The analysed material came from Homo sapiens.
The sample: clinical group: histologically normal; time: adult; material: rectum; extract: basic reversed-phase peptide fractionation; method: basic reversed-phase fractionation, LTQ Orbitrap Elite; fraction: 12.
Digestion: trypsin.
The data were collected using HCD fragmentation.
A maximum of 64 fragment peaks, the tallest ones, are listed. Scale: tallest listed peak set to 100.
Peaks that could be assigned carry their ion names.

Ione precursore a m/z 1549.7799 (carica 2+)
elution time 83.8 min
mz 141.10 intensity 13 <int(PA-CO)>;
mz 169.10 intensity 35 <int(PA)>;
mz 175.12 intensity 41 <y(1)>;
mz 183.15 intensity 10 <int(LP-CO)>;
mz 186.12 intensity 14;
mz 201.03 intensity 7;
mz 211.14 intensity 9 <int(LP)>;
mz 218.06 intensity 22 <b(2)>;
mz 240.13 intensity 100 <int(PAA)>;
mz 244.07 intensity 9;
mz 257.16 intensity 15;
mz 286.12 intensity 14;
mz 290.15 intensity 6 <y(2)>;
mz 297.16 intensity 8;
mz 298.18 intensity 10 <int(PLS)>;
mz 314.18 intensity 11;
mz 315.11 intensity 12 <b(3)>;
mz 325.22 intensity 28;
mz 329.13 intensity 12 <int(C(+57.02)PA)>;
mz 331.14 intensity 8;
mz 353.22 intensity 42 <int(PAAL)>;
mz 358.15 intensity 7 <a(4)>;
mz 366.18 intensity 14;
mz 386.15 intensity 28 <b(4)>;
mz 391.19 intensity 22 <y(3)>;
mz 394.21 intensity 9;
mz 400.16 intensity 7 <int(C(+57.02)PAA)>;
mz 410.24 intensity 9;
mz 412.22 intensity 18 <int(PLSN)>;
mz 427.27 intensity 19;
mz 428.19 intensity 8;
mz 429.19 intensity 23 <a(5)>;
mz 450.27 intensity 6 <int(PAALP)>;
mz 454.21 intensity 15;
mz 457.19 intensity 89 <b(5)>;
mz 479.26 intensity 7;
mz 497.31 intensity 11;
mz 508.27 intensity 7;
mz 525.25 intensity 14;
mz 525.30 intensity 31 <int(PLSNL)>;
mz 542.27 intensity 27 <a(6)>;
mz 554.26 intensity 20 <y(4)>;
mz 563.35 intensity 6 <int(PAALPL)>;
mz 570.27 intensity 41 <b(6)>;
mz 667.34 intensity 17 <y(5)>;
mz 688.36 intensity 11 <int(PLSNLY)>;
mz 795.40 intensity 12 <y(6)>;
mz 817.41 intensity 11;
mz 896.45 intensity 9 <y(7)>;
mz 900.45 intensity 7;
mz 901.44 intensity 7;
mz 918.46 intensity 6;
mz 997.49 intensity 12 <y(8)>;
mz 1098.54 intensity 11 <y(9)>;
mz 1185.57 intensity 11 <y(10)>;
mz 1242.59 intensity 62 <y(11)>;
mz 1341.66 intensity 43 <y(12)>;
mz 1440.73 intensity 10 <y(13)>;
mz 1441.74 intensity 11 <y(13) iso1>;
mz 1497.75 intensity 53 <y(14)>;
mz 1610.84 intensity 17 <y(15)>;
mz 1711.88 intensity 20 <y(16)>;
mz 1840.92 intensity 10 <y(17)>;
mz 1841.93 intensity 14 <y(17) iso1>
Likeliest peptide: GC(+57.02)PAALPLSNLYETLGVVGSTTTQLYTDR selected as M+1 (confidence 0.90)
Molecular formula: C135H217N35O46S; Share of listed intensity explained: 79%; Cleavages seen: 22 of 28; Source protein: Transforming growth factor-beta-induced protein ig-h3 (TGFBI, Q15582); Position in protein: 96-124